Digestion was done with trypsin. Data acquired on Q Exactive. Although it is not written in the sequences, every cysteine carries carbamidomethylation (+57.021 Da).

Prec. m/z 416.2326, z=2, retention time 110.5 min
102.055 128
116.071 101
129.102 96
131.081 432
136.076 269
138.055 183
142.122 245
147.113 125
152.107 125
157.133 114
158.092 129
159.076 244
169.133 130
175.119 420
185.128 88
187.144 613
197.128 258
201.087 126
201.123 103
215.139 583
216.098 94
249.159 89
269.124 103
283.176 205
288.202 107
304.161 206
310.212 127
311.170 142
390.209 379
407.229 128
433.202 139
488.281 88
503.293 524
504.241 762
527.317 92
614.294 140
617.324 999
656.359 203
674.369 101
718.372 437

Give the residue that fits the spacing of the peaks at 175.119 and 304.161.
Measured gap 129.042 versus residue mass 129.043: a match to glutamate (E).

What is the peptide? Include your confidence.
#1 LTIAEER: 0.99

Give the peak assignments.
y(5) (617.324), y(4) (504.241), a(2) (187.144), b(2) (215.139), y(6) (718.372), y(1) (175.119), b(2)-H2O (197.128), y(2) (304.161), y(3) (433.202), y(1)-NH3 (158.092), prec-H2O^2+ (407.229), imm E (102.055), b(3)-H2O (310.212), internal AE (201.087), internal IA-CO (157.133), internal IA (185.128)

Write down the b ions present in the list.
b2.

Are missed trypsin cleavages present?
Missed cleavages: none.

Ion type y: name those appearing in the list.
y1, y2, y3, y4, y5 and y6.

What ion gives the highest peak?
m/z 617.324 is y(5): the last 5 residues (IAEER), charge 1+.